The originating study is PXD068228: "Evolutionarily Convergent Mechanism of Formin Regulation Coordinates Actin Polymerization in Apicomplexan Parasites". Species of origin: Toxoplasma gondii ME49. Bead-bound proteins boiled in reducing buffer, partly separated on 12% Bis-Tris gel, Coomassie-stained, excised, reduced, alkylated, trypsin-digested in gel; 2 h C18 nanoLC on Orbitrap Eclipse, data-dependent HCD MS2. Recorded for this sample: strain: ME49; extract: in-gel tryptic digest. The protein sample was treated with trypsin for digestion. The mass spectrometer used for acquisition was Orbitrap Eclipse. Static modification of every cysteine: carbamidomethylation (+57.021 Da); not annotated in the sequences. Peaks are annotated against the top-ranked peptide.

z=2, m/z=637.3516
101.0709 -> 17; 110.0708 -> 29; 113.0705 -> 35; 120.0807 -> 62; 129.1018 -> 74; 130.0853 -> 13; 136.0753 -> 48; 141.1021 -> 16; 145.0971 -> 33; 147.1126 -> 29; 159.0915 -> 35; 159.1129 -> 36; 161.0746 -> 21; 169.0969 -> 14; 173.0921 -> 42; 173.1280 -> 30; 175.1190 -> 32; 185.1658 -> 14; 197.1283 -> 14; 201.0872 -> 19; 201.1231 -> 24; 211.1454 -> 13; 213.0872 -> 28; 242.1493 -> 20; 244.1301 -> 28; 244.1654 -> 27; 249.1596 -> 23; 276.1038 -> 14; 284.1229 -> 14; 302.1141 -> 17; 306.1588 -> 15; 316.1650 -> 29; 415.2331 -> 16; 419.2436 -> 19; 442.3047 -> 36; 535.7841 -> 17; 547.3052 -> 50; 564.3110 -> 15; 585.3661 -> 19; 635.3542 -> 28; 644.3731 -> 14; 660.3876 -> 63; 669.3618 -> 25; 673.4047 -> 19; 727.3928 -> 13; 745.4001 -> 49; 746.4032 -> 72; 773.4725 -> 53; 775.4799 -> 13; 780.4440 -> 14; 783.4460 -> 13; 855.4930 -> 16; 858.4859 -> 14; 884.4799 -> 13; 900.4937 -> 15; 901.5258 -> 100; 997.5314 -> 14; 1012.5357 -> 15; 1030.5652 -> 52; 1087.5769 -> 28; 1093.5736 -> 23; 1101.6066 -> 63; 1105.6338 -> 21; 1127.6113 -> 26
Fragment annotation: 175.1190 -> y1 | 306.1588 -> y2 | 419.2436 -> y3 | 547.3052 -> y4 | 660.3876 -> y5 | 773.4725 -> y6 | 901.5258 -> y7 | 1030.5652 -> y8 | 1101.6066 -> y9 | 173.0921 -> b2 | 244.1301 -> b3 | 727.3928 -> b7 | 145.0971 -> a2 | 101.0709 -> imm(Q)
Best match: TAAEQLLQLMR (prob. 0.99)
Modified residues: none; Mass error: +2.1 ppm; Explained intensity: 32%; Bond coverage: 9 of 10; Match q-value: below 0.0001; From protein: Uncharacterized protein (TGME49_232080, S8GK56); Location: 7543-7553; Stretches of unproven order: T1-A2